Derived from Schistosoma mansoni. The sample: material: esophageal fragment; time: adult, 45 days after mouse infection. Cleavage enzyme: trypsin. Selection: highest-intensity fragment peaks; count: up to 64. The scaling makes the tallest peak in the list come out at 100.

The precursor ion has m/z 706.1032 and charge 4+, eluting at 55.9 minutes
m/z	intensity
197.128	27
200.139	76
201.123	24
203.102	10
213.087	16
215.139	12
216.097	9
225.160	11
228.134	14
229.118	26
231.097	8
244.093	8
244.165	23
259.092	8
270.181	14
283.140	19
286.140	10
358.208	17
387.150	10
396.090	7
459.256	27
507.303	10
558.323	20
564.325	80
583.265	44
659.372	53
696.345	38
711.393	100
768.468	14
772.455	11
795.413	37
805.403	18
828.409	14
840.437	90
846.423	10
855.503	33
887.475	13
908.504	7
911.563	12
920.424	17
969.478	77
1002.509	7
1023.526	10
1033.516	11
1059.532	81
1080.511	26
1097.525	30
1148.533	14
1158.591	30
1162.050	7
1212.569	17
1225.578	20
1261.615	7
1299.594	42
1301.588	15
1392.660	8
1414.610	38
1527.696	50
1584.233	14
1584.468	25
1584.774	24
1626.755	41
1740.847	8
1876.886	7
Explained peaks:
711.393  y6
840.437  y7
564.325  y5
969.478  y8
1527.696  y13
583.265  internal PGQYH
1299.594  y11
1626.755  y14
696.345  internal PGQYHI
1414.610  y12
1097.525  y9
1080.511  y9-NH3
283.140  internal PGQ
805.403  b15++
1212.569  y10
270.181  b3
507.303  y4
387.150  internal QEE
286.140  internal GVE
1876.886  y16
First choice: IGVETPGQYHIVLDSDQEEFGGFKR
Probability correct: 0.99
Other possibilities: none in contention
Mass error: +4.2 ppm; Explained intensity: 47%; Bond coverage: 13 of 24; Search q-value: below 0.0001; Order taken from the database: I1-V3, E4-Y9, H10-I11, G22-R25